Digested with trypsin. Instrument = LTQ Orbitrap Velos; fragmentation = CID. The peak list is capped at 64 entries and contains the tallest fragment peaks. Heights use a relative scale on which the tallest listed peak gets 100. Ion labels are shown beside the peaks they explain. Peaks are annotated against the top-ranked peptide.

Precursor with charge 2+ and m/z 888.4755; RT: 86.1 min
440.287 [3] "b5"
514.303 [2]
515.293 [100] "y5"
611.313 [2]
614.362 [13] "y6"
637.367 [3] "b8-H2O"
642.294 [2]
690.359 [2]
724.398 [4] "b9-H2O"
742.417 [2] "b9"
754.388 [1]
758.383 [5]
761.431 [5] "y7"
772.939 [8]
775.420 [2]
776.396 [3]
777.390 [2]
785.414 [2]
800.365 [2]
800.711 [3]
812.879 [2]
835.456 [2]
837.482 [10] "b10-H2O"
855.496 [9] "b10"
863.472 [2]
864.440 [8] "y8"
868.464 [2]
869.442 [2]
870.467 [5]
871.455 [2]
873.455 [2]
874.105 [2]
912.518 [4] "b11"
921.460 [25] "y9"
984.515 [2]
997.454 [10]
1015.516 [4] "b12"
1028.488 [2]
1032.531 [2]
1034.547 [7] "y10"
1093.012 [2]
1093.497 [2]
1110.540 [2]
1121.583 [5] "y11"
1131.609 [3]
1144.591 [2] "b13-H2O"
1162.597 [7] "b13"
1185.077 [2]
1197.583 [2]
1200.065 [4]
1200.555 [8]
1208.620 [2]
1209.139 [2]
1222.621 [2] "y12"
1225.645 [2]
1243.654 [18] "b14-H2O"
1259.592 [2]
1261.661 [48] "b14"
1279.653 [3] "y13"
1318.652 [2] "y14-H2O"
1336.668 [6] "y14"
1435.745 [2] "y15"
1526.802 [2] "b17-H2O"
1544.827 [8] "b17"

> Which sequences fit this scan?
GAVIVGGTSLGCFVPSVGR
Match probability: 0.99

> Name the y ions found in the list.
y5, y6, y7, y8, y9, y10, y11, y12, y13, y14 and y15.

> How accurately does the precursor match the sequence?
Expected m/z 888.4773; deviation -2.0 ppm.

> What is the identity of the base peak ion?
m/z 515.293 represents y5, namely the last 5 residues (PSVGR), charge 1+.